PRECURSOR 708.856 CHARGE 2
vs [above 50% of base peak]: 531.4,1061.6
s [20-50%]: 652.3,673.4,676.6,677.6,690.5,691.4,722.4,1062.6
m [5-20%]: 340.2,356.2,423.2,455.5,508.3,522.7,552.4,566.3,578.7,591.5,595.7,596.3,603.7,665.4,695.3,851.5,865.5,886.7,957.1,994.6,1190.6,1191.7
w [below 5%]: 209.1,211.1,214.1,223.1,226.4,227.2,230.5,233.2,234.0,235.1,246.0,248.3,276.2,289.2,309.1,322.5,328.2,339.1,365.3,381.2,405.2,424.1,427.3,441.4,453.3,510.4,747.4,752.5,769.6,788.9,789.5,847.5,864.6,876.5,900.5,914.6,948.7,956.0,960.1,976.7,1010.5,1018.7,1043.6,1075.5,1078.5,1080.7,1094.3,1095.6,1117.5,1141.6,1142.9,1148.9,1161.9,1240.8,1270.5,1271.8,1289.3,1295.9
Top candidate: (+42.01)-ALEPLEGLETM(+15.99)R, probability 0.85; alternatively none of these, probability 0.15
Bonds covered: 10 of 11; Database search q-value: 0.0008; Observed mass: 1415.697 Da; Order taken from the database: M11-R12
Annotated peaks:
b2	227.2
a3	328.2
b3	356.2
y3-18	405.2
y3	423.2
y3 M+1	424.1
b4	453.3
y9^2+	531.4
y4	552.4
b5	566.3
y10^2+	595.7
y11^2+	652.3
y5	665.4
b6	695.3
y6	722.4
b7	752.5
b8-18	847.5
y7	851.5
b8	865.5
b9	994.6
y9-18	1043.6
y9	1061.6
y9 M+1	1062.6
b10	1095.6
y10	1190.6
y10 M+1	1191.7

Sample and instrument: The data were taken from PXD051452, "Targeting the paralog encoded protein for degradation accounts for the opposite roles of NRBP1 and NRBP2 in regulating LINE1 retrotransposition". The sample material stems from Homo sapiens. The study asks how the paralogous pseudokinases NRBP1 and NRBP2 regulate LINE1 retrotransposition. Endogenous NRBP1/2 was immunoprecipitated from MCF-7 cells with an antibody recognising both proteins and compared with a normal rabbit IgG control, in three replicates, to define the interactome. The sample: strain: MCF-7; material: cells; extract: immunoprecipitate, in-gel trypsin digest. Proteins were cut into peptides with trypsin. Low-resolution MS/MS; allow 0.5 m/z on fragment masses.